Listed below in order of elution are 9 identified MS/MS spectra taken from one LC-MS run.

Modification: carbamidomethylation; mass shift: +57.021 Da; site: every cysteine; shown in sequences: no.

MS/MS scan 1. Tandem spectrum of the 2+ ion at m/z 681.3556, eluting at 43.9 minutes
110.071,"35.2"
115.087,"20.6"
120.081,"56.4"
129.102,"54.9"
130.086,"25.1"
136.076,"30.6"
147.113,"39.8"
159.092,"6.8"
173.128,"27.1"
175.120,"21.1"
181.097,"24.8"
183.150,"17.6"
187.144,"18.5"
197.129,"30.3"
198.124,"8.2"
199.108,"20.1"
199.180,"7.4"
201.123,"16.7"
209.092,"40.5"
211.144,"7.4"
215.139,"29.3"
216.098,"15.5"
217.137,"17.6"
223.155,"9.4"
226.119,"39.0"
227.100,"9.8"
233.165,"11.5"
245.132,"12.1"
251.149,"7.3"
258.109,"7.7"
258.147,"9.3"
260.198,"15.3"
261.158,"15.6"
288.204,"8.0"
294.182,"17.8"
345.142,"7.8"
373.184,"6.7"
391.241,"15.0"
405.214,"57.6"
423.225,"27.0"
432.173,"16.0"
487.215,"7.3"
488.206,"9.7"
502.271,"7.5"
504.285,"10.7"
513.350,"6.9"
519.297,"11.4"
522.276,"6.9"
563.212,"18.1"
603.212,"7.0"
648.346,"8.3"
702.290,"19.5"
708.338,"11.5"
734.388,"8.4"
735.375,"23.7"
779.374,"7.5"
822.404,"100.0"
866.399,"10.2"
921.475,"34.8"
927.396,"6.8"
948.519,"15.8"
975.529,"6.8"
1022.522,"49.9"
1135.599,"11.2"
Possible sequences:
1. EPITVSSEQMLK (confidence 0.99)
Mods: none
Labelled peaks:
  129.102 y1-H2O
  130.086 y1-NH3
  147.113 y1
  199.108 a2
  209.092 b2-H2O
  227.100 b2
  260.198 y2
  345.142 internal SEQ
  391.241 y3
  423.225 b4-H2O
  432.173 internal SSEQ
  502.271 y4-NH3
  519.297 y4
  648.346 y5
  735.375 y6
  822.404 y7
  921.475 y8
  1022.522 y9
  1135.599 y10

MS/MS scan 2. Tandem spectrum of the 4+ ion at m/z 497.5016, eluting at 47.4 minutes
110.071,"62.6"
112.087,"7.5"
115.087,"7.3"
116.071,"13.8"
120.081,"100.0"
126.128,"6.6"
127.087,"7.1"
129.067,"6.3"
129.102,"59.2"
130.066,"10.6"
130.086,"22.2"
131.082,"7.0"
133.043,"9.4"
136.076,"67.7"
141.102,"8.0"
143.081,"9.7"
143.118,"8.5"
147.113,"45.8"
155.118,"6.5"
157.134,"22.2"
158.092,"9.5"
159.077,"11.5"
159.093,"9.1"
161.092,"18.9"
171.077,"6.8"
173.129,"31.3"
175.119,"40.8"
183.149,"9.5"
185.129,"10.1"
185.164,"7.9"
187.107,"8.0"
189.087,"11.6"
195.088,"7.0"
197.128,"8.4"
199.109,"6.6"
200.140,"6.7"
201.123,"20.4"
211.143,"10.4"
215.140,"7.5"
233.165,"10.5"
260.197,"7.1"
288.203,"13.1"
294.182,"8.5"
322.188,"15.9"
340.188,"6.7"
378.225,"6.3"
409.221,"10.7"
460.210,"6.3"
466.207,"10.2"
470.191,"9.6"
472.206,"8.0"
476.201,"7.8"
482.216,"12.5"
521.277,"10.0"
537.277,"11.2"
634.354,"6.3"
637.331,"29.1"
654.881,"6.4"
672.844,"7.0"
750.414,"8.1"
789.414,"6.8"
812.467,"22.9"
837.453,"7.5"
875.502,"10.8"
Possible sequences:
1. TSIFGHSMGGHGALICTLK (confidence 0.90)
Mods: only the fixed ones
Labelled peaks:
  110.071 imm. H
  120.081 imm. F
  129.102 y1-H2O
  130.086 y1-NH3
  133.043 imm. C(cam)
  147.113 y1
  161.092 a2
  171.077 b2-H2O
  189.087 b2
  260.197 y2
  521.277 y4
  634.354 y5
  672.844 y13++
  875.502 y8

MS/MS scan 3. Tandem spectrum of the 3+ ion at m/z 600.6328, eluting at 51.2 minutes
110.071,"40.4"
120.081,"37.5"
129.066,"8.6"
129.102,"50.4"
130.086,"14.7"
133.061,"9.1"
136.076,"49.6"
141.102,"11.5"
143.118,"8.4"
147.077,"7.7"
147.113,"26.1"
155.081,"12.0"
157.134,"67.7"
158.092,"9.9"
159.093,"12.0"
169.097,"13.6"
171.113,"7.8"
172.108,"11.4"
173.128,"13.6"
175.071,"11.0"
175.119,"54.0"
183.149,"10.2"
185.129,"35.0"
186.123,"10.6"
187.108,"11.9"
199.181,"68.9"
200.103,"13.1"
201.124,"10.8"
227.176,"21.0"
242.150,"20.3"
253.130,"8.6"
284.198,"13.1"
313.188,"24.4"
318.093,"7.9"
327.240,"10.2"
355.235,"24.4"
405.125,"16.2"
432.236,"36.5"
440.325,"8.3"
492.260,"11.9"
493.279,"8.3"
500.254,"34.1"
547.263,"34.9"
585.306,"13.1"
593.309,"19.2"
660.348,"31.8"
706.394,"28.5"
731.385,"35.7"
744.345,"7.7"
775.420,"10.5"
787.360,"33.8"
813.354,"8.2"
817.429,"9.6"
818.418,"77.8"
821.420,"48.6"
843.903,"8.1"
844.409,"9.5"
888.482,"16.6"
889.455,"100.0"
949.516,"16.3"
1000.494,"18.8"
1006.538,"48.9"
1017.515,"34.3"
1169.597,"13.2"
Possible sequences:
1. ILSSDDYGKDLTSVMR (confidence 0.99)
Mods: none
Labelled peaks:
  136.076 imm. Y
  158.092 y1-NH3
  175.119 y1
  199.181 a2
  227.176 b2
  318.093 internal SDD
  405.125 internal SSDD
  492.260 y4
  585.306 y10++
  593.309 y5
  706.394 y6
  787.360 y14++
  821.420 y7
  843.903 y15++
  844.409 y15++ isotope
  949.516 y8
  1006.538 y9
  1169.597 y10

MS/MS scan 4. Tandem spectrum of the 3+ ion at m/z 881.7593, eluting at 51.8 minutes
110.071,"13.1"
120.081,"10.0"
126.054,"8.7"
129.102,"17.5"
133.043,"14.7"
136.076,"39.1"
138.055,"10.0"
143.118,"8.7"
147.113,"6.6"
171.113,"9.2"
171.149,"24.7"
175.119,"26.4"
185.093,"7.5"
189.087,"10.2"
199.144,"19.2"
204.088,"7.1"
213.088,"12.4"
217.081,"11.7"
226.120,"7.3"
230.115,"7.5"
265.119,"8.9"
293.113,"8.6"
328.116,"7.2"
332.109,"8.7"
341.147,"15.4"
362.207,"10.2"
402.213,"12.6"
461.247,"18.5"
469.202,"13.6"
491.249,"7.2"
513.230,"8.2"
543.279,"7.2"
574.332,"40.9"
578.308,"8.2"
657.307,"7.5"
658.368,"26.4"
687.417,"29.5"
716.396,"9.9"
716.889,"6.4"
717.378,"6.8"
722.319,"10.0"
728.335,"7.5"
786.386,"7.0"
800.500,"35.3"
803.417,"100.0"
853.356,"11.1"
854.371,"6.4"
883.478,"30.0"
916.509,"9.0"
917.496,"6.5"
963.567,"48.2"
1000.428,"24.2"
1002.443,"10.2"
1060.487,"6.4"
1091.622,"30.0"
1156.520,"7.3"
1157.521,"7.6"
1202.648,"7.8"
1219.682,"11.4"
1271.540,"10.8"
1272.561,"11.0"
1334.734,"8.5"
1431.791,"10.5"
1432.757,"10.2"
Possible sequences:
1. AVEDELAASGGQSPTGEQIPQFQQR (confidence 0.90)
Mods: none
Labelled peaks:
  120.081 imm. F
  143.118 a2
  171.113 b2
  175.119 y1
  230.115 internal AAS
  402.213 y6++
  513.230 internal PTGEQ
  578.308 y4
  657.307 b6
  728.335 b7
  786.386 y6-NH3
  803.417 y6
  916.509 y7

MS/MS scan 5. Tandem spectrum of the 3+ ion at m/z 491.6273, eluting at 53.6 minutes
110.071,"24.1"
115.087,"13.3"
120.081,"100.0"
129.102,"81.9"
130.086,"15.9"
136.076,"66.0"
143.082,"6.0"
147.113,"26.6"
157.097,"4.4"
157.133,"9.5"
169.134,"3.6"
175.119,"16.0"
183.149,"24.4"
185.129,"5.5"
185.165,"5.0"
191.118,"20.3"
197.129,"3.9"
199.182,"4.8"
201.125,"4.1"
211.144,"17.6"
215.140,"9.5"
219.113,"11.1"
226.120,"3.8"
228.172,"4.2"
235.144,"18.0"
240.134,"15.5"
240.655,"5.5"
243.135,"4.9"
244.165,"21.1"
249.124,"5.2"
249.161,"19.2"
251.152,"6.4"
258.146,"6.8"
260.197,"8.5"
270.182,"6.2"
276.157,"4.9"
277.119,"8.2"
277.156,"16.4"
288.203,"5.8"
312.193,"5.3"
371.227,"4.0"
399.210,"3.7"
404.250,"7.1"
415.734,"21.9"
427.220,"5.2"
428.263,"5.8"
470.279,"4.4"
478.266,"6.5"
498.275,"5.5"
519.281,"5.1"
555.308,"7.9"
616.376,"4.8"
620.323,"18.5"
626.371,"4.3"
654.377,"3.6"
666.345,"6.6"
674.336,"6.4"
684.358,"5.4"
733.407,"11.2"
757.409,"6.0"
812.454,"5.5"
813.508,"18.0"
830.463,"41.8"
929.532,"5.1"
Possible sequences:
1. FAALEKPTLLELK (confidence 0.90)
Mods: none
Labelled peaks:
  120.081 imm. F
  129.102 y1-H2O
  130.086 y1-NH3
  147.113 y1
  191.118 a2
  219.113 b2
  260.197 y2
  312.193 internal PTL
  371.227 y3-H2O
  813.508 y7
Further peaks fit a co-eluting peptide: MKPLMGVIYVPLTDKEK (4+, m/z 491.28): y2 276.157, y3 404.250, b4 470.279, y4 519.281, y5 620.323, y6 733.407, b7 757.409, y7 830.463, y8 929.532

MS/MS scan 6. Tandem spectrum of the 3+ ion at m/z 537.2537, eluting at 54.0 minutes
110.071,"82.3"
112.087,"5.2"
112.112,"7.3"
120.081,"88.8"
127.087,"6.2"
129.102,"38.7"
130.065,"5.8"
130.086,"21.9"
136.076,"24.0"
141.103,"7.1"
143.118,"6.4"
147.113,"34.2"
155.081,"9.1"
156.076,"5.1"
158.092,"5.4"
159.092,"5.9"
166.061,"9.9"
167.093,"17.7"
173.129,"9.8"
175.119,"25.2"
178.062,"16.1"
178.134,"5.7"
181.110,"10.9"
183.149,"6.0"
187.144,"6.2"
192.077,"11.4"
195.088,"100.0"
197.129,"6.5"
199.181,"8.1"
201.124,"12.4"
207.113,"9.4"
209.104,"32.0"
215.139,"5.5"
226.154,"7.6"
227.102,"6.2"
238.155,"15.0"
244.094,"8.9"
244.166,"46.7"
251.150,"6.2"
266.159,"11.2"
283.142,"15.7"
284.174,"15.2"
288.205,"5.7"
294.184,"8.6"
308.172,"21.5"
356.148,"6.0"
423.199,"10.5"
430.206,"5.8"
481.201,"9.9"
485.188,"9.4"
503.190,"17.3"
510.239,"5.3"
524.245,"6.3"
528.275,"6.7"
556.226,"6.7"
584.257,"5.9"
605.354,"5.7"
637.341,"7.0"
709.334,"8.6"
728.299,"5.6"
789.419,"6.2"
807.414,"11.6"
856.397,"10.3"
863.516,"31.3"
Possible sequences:
1. APEEEVVFDFYHK (confidence 0.90)
Mods: none
Labelled peaks:
  110.071 imm. H
  120.081 imm. F
  129.102 y1-H2O
  130.086 y1-NH3
  136.076 imm. Y
  141.103 a2
  147.113 y1
  284.174 y2
  356.148 internal PEE
  430.206 y3-NH3
  485.188 internal PEEE
  556.226 b5
  584.257 internal PEEEV
  709.334 y5
  856.397 y6

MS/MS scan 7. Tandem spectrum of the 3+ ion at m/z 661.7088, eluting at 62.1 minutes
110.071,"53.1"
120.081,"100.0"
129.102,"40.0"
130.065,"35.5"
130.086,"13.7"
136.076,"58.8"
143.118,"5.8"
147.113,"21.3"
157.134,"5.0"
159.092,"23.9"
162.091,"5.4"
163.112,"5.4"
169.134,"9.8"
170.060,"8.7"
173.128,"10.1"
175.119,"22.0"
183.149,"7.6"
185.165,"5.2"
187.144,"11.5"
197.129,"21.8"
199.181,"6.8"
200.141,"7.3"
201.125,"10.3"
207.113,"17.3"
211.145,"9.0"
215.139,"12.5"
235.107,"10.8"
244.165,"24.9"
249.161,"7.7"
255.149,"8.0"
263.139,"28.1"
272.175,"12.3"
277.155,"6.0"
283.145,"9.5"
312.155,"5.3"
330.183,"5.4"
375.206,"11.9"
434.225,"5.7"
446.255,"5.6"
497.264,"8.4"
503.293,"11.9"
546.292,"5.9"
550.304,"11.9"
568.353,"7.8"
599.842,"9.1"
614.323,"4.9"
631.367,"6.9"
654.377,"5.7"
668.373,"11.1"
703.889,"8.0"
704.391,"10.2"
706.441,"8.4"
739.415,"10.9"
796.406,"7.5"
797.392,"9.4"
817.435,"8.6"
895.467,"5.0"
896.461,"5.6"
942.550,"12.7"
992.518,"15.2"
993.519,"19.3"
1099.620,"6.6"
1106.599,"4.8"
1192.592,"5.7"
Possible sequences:
1. KADLILSYHPPIFLPMK (confidence 0.90)
Mods: none
Labelled peaks:
  110.071 imm. H
  120.081 imm. F
  129.102 y1-H2O
  130.086 y1-NH3
  136.076 imm. Y
  147.113 y1
  200.141 b2
  375.206 y3
  568.353 internal PPIFL
  739.415 b13-H2O++
  942.550 y8

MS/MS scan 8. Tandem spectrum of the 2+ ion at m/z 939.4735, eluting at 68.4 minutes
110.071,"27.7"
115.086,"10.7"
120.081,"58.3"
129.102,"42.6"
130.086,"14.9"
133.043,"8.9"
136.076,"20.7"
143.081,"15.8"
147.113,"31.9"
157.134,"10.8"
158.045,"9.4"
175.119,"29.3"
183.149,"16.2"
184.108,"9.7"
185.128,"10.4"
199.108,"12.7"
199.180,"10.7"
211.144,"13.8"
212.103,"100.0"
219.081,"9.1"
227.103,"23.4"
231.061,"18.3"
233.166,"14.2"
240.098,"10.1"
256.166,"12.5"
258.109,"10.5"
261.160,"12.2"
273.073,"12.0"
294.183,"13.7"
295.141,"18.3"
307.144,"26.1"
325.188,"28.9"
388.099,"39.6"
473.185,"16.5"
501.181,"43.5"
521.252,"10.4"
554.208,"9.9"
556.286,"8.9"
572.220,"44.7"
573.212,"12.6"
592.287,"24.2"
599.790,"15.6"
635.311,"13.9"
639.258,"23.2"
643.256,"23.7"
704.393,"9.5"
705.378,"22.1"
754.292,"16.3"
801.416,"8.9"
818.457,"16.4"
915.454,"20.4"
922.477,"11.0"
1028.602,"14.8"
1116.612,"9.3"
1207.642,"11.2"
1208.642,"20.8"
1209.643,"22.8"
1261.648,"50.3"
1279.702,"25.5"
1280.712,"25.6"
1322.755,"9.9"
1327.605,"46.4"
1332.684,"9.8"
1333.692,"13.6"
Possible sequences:
1. ILPNIPEVEDTTDFFK (confidence 0.90)
Mods: none
Labelled peaks:
  120.081 imm. F
  129.102 y1-H2O
  130.086 y1-NH3
  147.113 y1
  199.180 a2
  294.183 y2
  556.286 y4
  1327.605 y11

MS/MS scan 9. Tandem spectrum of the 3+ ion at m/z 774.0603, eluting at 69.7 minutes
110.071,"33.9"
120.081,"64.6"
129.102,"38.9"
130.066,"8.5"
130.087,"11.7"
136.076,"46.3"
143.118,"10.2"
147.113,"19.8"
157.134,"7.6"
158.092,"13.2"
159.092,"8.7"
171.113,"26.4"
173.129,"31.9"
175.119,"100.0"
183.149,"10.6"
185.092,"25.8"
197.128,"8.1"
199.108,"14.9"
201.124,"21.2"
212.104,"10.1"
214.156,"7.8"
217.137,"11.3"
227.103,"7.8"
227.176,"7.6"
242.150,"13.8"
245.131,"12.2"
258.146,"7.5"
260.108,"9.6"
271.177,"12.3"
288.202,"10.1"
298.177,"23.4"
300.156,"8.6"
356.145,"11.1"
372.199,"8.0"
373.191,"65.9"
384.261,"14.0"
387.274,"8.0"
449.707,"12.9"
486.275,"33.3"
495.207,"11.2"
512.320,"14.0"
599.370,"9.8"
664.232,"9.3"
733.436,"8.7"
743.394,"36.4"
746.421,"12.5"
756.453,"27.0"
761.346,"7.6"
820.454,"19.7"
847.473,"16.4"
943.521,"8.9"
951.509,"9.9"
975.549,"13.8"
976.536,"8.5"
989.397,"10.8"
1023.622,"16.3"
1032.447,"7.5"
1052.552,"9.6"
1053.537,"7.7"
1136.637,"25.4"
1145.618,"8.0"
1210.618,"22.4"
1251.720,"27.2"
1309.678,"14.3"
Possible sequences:
1. DSLDKQEESITVQTMIDVLR (confidence 0.90)
Mods: none
Labelled peaks:
  158.092 y1-NH3
  175.119 y1
  271.177 y2-NH3
  288.202 y2
  387.274 y3
  746.421 y6
  847.473 y7
  1032.447 b9

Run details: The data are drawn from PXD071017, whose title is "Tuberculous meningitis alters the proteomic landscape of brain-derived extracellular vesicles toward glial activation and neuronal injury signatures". The sample material stems from Oryctolagus cuniculus. The sample: material: brain-derived extracellular vesicles. Digestion was done with trypsin. Source instrument: Orbitrap Exploris 240.